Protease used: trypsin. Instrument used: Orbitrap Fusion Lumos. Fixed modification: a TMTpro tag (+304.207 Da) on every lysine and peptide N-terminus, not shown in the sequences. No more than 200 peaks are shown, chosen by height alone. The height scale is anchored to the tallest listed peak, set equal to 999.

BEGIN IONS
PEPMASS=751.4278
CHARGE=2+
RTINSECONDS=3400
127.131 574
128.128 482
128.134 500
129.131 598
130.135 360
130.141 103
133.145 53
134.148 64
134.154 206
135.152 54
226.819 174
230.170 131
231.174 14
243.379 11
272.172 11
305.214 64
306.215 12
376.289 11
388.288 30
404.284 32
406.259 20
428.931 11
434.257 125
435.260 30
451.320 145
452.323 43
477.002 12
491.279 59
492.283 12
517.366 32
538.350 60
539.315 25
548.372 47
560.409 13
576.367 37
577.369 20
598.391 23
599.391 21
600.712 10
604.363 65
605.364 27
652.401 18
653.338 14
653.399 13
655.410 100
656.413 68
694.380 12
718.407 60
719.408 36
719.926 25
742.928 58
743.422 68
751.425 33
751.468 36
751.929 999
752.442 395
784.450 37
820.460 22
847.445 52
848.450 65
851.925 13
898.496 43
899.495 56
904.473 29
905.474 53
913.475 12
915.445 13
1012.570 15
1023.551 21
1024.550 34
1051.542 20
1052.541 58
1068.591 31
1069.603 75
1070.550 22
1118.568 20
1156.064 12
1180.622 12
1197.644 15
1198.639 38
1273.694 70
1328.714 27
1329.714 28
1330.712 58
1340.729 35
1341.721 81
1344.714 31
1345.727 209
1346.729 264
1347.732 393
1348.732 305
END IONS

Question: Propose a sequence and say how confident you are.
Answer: EGLNEGFK
Estimated probability: 0.99
Other candidates: nothing close

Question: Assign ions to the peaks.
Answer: 451.320 y1, 598.391 y2, 655.410 y3, 784.450 y4, 898.496 y5, 1068.591 y7, 434.257 b1, 491.279 b2, 604.363 b3, 718.407 b4, 847.445 b5, 904.473 b6, 1051.542 b7, 406.259 a1, 576.367 a3, 1023.551 a7, 751.425 parent 2+, 305.214 whole tag, 127.131 tag reporter, 128.128 tag reporter, 128.134 tag reporter, 129.131 tag reporter, 130.135 tag reporter, 130.141 tag reporter, 133.145 tag reporter, 134.148 tag reporter, 134.154 tag reporter, 135.152 tag reporter, 306.215 whole tag M+1, 435.260 b1 M+1, 452.323 y1 M+1, 492.283 b2 M+1, 577.369 a3 M+1, 605.364 b3 M+1, 656.413 y3 M+1, 719.408 b4 M+1

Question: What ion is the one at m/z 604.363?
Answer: The peak at m/z 604.363 is b3: the first 3 residues (EGL), charge 1+.

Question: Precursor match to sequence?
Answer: The mass error is -1.5 ppm, as the calculated m/z is 751.4289.